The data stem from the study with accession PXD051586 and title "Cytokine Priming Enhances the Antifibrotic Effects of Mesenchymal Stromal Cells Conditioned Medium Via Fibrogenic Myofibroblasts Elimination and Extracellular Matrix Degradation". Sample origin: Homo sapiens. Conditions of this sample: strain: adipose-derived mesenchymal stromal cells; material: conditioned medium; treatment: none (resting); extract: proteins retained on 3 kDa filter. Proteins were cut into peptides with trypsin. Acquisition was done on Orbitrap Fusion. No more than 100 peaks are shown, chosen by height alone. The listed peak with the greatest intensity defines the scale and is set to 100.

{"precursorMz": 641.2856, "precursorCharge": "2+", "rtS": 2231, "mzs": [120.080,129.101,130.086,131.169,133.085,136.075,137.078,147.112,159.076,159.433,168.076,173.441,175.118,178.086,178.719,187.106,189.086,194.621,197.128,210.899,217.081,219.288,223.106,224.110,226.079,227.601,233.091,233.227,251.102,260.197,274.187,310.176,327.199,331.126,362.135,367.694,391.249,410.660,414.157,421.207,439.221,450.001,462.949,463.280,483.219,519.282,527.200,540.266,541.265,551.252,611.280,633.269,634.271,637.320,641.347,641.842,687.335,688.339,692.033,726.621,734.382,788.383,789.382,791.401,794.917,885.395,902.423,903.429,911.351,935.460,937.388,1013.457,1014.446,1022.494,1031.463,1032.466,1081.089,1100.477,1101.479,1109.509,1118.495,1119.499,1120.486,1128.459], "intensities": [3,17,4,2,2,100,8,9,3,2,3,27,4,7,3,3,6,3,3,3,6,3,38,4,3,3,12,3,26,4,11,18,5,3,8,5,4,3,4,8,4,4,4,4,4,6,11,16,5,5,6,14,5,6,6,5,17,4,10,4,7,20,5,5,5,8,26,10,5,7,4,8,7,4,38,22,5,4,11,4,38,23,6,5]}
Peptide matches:
* YSENTFTEYK, 99%
PTMs: none; Formula: C58H80N12O21; Calculated mass: 1280.5561 Da; Precursor error: +0.4 ppm; Explained intensity: 67%; Cleavages seen: 9 of 9; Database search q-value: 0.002; Measured neutral mass: 1280.557 Da
Peak annotations: 120.08 is imm F, 129.10 is y(1)-H2O, 130.09 is y(1)-NH3, 136.08 is imm Y, 137.08 is imm Y isotope, 147.11 is y(1), 189.09 is int SE-CO, 217.08 is int SE, 223.11 is a(2), 224.11 is a(2) isotope, 233.09 is b(2)-H2O, 251.10 is b(2), 310.18 is y(2), 331.13 is int SEN, 362.14 is b(3)-H2O, 421.21 is y(3)-H2O, 439.22 is y(3), 540.27 is y(4), 541.27 is y(4) isotope, 687.34 is y(5), 688.34 is y(5) isotope, 788.38 is y(6), 789.38 is y(6) isotope, 885.40 is y(7)-NH3, 902.42 is y(7), 903.43 is y(7) isotope, 1013.46 is y(8)-H2O, 1014.45 is y(8)-NH3, 1031.46 is y(8), 1032.47 is y(8) isotope, 1100.48 is y(9)-H2O, 1101.48 is y(9)-NH3, 1118.50 is y(9), 1119.50 is y(9) isotope